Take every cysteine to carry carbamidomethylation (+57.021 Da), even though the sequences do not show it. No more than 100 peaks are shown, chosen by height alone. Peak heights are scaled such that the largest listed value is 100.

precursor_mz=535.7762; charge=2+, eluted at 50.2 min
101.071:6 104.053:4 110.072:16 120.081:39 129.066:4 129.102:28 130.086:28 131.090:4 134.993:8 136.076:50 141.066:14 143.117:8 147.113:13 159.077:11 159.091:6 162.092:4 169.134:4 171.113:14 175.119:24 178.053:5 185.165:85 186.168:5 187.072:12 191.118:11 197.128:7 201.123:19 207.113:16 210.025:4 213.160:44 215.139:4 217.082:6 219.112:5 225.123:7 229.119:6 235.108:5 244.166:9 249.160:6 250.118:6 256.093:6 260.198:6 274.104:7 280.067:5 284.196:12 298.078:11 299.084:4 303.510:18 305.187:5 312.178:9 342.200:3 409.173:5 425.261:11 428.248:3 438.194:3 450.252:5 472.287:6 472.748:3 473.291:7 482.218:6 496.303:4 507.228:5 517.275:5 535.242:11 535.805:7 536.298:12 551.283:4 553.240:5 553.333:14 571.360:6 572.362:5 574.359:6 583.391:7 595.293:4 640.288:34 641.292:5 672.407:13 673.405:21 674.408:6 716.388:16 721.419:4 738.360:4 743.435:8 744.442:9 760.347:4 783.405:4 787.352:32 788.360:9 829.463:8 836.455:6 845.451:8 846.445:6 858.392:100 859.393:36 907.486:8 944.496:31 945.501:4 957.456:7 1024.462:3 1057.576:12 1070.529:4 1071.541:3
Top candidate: LVAFSACFR 99%
PTMs: only the fixed ones
Elemental formula: C49H75N13O12S
Calculated mass: 1069.5379 Da
Explained intensity: 38%
Bonds covered: 6 of 8
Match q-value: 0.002
From protein: Serine--tRNA ligase (serS, A0ABT6TR63)
Protein positions: 254-262
Precursor neutral mass: 1069.538 Da
Marked peaks:
| m/z | ion |
|---|---|
| 120.081 | imm F |
| 175.119 | y1 |
| 185.165 | a2 |
| 186.168 | a2 13C |
| 213.160 | b2 |
| 284.196 | b3 |
| 482.218 | y3 |
| 535.242 | y4-18 |
| 640.288 | y5 |
| 641.292 | y5 13C |
| 787.352 | y6 |
| 788.360 | y6 13C |
| 858.392 | y7 |
| 859.393 | y7 13C |
| 957.456 | y8 |
Likely interfering peptide: LGTDYIDLYQIHR/3 at m/z 536.28, with b2 171.113, y2 312.178, y3 425.261, y5 716.388, y6 829.463, y7 944.496, y8 1057.576

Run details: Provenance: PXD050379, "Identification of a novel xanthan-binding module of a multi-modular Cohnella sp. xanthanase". The sample is from Cohnella sp. The digestion used trypsin. The instrument in this experiment was Q Exactive HF; ions were fragmented by HCD.